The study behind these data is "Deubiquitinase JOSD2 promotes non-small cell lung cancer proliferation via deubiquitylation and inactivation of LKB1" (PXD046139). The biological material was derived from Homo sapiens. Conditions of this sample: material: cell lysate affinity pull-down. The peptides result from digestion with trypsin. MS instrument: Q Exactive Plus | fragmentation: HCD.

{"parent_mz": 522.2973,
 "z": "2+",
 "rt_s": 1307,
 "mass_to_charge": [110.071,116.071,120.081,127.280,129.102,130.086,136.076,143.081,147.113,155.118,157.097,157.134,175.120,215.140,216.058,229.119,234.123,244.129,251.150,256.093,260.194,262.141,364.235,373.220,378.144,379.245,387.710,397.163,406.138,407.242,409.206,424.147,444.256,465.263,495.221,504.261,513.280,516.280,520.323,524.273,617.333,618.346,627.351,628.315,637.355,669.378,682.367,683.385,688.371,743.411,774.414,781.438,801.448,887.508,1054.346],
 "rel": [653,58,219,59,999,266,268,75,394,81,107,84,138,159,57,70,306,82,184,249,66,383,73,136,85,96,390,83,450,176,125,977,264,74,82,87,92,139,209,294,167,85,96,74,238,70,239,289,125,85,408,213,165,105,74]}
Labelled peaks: 147.113 = y1 +K; 262.141 = y2 +D; 524.273 = y4 +YV; 637.355 = y5 +I; 774.414 = y6 +H; 387.710 = y6^2+; 887.508 = y7 +I; 444.256 = y7^2+; 157.097 = b2 +GV; 407.242 = b4 +IH; 520.323 = b5 +I; 683.385 = b6 +Y; 130.086 = y1-17; 244.129 = y2-18; 129.102 = a2; 379.245 = a4; 251.150 = int. IH; 364.235 = int. IHI; 513.280 = int. HIYV; 110.071 = imm. H; 136.076 = imm. Y
Peptide call: GVIHIYVDK (prob. 99%)
Mods: none
Precursor error: -1.0 ppm
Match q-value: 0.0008
From protein: RNA-binding protein 39 (RBM39, Q14498)
Protein positions: 459-467
Stretches of unproven order: G1-V2